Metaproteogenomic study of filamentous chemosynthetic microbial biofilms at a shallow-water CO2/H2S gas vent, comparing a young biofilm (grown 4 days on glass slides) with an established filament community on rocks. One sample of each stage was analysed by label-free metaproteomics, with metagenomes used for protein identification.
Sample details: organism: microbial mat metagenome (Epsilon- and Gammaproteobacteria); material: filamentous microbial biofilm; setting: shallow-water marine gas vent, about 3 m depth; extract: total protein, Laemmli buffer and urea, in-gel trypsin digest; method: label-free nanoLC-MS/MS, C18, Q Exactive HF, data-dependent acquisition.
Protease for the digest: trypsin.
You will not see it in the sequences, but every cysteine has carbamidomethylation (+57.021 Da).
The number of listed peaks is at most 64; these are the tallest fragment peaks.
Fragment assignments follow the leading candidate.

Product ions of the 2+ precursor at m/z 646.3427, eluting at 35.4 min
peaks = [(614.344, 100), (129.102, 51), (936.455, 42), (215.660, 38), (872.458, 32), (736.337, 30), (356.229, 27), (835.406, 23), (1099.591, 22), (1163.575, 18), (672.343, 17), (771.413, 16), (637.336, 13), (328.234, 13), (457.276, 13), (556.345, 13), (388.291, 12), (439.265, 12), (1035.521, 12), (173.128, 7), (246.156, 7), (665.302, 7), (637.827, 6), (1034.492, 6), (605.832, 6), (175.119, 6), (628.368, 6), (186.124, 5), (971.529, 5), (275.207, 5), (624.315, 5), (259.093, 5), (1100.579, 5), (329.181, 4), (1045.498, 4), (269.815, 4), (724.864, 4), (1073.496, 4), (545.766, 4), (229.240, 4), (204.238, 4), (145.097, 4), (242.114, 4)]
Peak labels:
* 175.119 = y1 +R
* 665.302 = y6
* 736.337 = y7 +A
* 835.406 = y8 +V
* 936.455 = y9 +T
* 1035.521 = y10 +V
* 1163.575 = y12 +GA
* 186.124 = b2 +KG
* 356.229 = b4 +AV
* 457.276 = b5 +T
* 556.345 = b6 +V
* 672.343 = y7-CH4SO
* 771.413 = y8-CH4SO
* 872.458 = y9-CH4SO
* 971.529 = y10-CH4SO
* 439.265 = b5-H2O
* 328.234 = a4
* 614.344 = prec-CH4SO++
* 637.336 = prec-H2O++
* 637.827 = prec-NH3++
* 329.181 = internal-GAVT
Match: KGAVTVATNM[Oxidation]AGR
Confidence: 99%
Modified residues: oxidation on M10
Monoisotopic mass: 1290.6714 Da
Precursor mass error: -0.4 ppm
Backbone bonds with an ion: 8 of 12
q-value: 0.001
Precursor neutral mass: 1290.671 Da